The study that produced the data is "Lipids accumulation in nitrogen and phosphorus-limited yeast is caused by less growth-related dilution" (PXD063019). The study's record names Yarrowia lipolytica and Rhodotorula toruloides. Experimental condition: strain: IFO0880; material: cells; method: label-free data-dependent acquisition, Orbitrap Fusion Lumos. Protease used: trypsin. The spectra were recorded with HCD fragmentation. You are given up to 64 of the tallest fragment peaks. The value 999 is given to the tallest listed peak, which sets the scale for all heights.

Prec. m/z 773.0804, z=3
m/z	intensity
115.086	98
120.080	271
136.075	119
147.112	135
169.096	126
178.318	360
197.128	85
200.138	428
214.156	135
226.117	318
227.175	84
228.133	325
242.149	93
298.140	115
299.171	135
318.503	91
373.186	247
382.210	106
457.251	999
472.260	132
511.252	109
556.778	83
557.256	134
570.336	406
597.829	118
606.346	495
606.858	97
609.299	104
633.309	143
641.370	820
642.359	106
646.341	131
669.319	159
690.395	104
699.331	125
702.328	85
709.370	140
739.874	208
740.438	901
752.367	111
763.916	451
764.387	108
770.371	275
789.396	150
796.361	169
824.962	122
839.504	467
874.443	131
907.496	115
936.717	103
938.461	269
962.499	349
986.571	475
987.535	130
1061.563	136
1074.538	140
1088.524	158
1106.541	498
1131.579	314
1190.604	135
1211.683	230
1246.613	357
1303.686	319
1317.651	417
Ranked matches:
1) AAAPAESATPAPAPQFVVALPGAGR - very strong, 99%
Mods: none; Chemical formula: C104H165N29O31; Monoisotopic mass: 2316.2226 Da; Share of listed intensity explained: 55%; Backbone bonds with an ion: 12 of 24; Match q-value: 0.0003; Residues the ladder does not order: A1-A5, S7-A8, P10-A11, P12-A13, P14-Q15, P21-R25
Labelled peaks:
a2: 115.086
imm(F): 120.080
internal AP: 169.096
internal PQ: 226.117
internal PAE: 298.140
internal PQF: 373.186
b5: 382.210
y5: 457.251
b6: 511.252
internal PAESAT: 557.256
y6: 570.336
y12-NH3²⁺: 597.829
y12²⁺: 606.346
y7: 641.370
internal PQFVVA: 642.359
b8: 669.319
y14²⁺: 690.395
y8: 740.438
b9-H2O: 752.367
b9: 770.371
y17²⁺: 824.962
y9: 839.504
b11: 938.461
y10: 986.571
b13-H2O: 1088.524
b13: 1106.541
y12: 1211.683